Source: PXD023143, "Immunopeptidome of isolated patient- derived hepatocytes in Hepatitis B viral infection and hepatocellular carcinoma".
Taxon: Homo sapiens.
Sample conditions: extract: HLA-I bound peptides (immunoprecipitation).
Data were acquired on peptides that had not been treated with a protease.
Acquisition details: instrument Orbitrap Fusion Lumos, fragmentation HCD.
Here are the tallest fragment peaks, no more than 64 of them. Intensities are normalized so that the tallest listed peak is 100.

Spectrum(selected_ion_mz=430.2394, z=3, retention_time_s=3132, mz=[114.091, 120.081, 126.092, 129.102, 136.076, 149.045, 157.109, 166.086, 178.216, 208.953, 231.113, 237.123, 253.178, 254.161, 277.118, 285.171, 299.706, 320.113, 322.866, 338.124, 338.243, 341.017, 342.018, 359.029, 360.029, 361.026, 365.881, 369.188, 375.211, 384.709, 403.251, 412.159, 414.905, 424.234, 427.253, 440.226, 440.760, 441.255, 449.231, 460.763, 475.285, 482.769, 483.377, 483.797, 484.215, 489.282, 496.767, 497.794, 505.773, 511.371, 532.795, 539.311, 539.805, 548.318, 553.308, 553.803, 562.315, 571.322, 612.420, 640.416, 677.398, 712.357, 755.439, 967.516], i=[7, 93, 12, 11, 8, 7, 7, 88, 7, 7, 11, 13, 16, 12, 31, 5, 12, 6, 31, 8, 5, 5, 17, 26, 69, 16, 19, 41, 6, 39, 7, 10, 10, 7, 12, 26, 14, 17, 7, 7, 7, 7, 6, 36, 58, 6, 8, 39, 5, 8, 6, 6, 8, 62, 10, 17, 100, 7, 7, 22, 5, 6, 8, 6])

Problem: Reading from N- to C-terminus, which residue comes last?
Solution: Phenylalanine, i.e. F.

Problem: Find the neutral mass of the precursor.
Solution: Take the m/z, subtract 1.00728, multiply what remains by 3, and you get 1287.696 Da.

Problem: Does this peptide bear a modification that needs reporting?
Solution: No modification to report.

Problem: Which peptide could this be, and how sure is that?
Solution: RPDDKRILEF
Posterior probability: 99%
Alternative assignments: -

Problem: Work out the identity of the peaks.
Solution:
| m/z | ion |
|---|---|
| 120.081 | immonium F |
| 166.086 | y1 |
| 254.161 | b2 |
| 277.118 | y2-H2O |
| 369.188 | b3 |
| 384.709 | b6++ |
| 403.251 | y6++ |
| 424.234 | precursor-H2O+++ |
| 441.255 | b7++ |
| 460.763 | y7++ |
| 484.215 | b4 |
| 489.282 | b8-NH3++ |
| 497.794 | b8++ |
| 511.371 | int. KRIL |
| 553.308 | b9-H2O++ |
| 553.803 | b9-NH3++ |
| 562.315 | b9++ |
| 677.398 | y5 |

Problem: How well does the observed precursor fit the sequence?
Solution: With a calculated m/z of 430.2385, the error comes to +2.2 ppm.